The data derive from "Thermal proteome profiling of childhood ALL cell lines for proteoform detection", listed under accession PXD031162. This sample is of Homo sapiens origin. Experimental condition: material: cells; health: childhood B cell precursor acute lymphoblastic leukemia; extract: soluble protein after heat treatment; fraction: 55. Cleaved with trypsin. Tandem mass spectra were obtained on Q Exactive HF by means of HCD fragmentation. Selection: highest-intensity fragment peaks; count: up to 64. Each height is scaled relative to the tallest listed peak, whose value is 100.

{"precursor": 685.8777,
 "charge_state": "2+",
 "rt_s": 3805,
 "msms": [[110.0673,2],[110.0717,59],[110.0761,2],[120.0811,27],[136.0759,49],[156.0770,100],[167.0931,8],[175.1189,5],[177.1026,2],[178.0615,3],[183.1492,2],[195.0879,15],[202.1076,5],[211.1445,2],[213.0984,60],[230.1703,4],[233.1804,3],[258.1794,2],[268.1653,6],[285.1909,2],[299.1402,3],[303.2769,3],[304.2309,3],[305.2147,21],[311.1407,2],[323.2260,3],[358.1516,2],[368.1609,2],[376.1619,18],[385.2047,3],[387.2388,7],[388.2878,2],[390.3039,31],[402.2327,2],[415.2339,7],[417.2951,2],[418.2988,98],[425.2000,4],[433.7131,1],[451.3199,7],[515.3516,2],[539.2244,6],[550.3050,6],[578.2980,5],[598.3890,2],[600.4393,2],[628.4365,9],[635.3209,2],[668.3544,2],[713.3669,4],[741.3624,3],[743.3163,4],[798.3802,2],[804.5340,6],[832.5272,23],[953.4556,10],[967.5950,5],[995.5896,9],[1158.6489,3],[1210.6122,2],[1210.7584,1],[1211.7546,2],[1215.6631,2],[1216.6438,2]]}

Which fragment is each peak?
156.0770 is y1+, 213.0984 is y2+, 376.1619 is y3+, 539.2244 is y4+, 743.3163 is y6+, 953.4556 is y8+, 418.2988 is b1+, 515.3516 is b2+, 628.4365 is b3+, 832.5272 is b5+, 995.5896 is b6+, 1158.6489 is b7+, 195.0879 is y2-H2O+, 358.1516 is y3-H2O+, 390.3039 is a1+, 600.4393 is a3+, 804.5340 is a5+, 967.5950 is a6+, 183.1492 is internal-PL-CO, 211.1445 is internal-PL, 268.1653 is internal-PLG, 311.1407 is internal-FY, 368.1609 is internal-GFY, 415.2339 is internal-PLGF, 578.2980 is internal-PLGFY, 741.3624 is internal-PLGFYY, 110.0717 is imm(H), 120.0811 is imm(F), 136.0759 is imm(Y), 305.2147 is cleaved tag

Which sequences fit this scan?
* [TMTpro]-IPLGFYYGH (99%)